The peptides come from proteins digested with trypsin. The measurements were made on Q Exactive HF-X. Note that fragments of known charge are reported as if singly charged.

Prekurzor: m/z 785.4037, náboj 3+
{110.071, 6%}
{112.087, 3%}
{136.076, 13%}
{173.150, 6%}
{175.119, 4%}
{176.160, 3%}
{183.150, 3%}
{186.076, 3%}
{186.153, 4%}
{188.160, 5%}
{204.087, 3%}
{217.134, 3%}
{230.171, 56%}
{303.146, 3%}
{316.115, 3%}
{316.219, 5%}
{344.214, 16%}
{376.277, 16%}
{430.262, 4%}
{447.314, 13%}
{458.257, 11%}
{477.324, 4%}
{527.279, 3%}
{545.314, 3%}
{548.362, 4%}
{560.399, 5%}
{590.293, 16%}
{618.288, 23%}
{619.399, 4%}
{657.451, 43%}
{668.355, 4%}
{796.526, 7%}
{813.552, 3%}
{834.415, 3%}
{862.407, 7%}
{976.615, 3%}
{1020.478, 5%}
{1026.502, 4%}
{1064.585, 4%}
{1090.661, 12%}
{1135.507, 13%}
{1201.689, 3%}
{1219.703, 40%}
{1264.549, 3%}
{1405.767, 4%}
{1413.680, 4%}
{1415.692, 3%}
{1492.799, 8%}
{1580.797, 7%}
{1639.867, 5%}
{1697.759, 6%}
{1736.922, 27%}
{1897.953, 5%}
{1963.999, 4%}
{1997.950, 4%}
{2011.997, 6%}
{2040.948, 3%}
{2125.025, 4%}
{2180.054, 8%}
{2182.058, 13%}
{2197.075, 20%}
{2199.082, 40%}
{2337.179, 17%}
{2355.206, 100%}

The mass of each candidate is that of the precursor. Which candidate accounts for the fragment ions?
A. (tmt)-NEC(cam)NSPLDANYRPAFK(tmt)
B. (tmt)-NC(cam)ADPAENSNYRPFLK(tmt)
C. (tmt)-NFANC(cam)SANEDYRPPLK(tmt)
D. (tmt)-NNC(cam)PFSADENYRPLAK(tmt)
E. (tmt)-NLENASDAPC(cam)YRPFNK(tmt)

Choose D, (tmt)-NNC(cam)PFSADENYRPLAK(tmt). In terms of matched b and y ions, the counts are 2 for A, 2 for B, 2 for C, 20 for D and 2 for E.

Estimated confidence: 0.99
Fragment annotation:
| m/z | ion |
|---|---|
| 112.087 | imm(R-NH3) |
| 136.076 | imm(Y) |
| 230.171 | tag ion |
| 316.115 | internal-ADE |
| 316.219 | a1 |
| 344.214 | b1 |
| 376.277 | y1 |
| 430.262 | a2 |
| 447.314 | y2 |
| 458.257 | b2 |
| 560.399 | y3 |
| 590.293 | a3 |
| 618.288 | b3 |
| 657.451 | y4 |
| 796.526 | y5-NH3 |
| 813.552 | y5 |
| 834.415 | a5 |
| 862.407 | b5 |
| 976.615 | y6 |
| 1020.478 | b7 |
| 1090.661 | y7 |
| 1135.507 | b8 |
| 1201.689 | y8-H2O |
| 1219.703 | y8 |
| 1264.549 | b9 |
| 1405.767 | y10 |
| 1492.799 | y11 |
| 1639.867 | y12 |
| 1697.759 | b12 |
| 1736.922 | y13 |